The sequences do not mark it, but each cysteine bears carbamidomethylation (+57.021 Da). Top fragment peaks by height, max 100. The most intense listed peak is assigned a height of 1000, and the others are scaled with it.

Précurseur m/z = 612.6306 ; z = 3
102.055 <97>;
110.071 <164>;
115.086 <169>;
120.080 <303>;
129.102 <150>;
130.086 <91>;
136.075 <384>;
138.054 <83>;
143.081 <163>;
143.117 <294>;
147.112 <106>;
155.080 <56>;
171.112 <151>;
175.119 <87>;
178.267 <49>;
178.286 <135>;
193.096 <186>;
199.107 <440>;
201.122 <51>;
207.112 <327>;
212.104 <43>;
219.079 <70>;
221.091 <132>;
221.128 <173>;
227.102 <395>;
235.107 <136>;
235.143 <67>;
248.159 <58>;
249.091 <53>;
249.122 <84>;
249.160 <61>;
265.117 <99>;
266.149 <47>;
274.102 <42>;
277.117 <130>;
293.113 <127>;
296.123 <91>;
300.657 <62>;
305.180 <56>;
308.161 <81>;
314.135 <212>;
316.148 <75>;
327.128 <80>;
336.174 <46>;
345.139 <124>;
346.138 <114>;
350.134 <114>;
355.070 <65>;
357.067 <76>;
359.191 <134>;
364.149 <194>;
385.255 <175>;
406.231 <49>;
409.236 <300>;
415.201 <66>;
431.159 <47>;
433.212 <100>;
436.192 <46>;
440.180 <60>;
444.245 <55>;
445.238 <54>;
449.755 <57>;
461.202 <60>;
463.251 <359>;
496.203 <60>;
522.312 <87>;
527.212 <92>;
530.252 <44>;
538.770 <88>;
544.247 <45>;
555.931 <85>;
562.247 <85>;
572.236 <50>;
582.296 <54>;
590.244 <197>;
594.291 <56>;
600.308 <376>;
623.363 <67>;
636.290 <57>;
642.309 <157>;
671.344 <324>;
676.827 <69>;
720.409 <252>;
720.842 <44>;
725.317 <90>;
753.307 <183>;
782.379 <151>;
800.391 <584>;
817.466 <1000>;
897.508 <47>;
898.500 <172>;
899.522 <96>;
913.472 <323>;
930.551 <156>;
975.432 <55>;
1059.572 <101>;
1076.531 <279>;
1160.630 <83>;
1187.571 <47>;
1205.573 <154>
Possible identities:
#1 VAPESFEYIEAHGTGTK, probability 99%
Modifications: none
Mass error: -2.1 ppm
Bond coverage: 13 of 16
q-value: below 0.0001
Protein match: Fatty acid synthase (FASN, P49327)
Position in protein: 282-298
Taxon: Homo sapiens
Specificity: one end was not made by the enzyme
Order not fixed by the main ion series: V1-A2, P3-S5
Matched peaks:
ion	m/z
Imm-E	102.055
Imm-H	110.071
Imm-F	120.080
y1-H2O	129.102
y1-NH3	130.086
Imm-Y	136.075
a2	143.117
y1	147.112
b2	171.112
y2	248.159
int PES-H2O	296.123
y6++	300.657
y3	305.180
int PES	314.135
y7++	336.174
int ESF-H2O	346.138
int ESF	364.149
y4	406.231
int FEY	440.180
y5-H2O	445.238
int PESF	461.202
y5	463.251
int SFEY	527.212
y10-NH3++	530.252
y10++	538.770
y15+++	555.931
y6-H2O	582.296
int PESFE	590.244
y11-H2O++	594.291
y6	600.308
y7	671.344
y12++	676.827
int PESFEY	753.307
y8-H2O	782.379
y8	800.391
y9	913.472
y10	1076.531
y11-H2O	1187.571
y11	1205.573

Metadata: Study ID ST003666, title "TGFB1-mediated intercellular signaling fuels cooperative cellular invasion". Sample species: Homo sapiens. Conditioned media from leader and follower cultures; label-free LC-MS/MS proteomics on Orbitrap Fusion Lumos, searched against human UniProtKB/Swiss-Prot. Sample conditions: material: conditioned medium; strain: leader subpopulation. Proteolytic enzyme: trypsin. Fragmentation by HCD; spectra measured on Thermo Orbitrap Fusion Lumos Tribrid.